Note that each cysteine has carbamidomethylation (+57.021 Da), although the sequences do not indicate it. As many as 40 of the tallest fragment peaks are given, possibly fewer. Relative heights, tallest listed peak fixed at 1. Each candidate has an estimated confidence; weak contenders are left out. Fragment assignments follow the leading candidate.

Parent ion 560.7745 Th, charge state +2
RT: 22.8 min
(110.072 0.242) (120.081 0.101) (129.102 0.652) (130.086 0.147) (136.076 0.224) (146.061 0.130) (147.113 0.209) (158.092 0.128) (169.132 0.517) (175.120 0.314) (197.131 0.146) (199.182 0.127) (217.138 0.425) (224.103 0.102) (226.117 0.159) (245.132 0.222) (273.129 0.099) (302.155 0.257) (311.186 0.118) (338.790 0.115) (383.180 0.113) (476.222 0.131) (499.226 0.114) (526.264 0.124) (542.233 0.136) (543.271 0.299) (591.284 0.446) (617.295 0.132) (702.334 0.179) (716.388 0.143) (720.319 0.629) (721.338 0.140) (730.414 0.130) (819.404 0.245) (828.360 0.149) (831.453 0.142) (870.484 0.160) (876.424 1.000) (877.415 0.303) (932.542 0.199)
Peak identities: 175.12 y(1); 591.28 y(6); 720.32 y(7); 819.40 y(8); 876.42 y(9); 245.13 b(2); 302.16 b(3); 617.30 b(6); 158.09 y(1)-NH3; 217.14 a(2)
Candidates:
  LMGVESTGNGR - 99%
Backbone bonds with an ion: 6 of 10
Measured neutral mass: 1119.534 Da
Order taken from the database: L1-M2, T7-G10

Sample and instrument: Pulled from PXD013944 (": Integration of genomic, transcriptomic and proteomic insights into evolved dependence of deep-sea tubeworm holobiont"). Metaproteomic profiling of the symbiont-bearing trophosome of a methane-seep tubeworm, integrated with symbiont genome and holobiont transcriptome data, to study host-symbiont interdependence. Trophosome tissue from three individuals served as replicates; there are no experimental treatment groups. The digesting enzyme was trypsin. For these measurements the instrument was LTQ Orbitrap.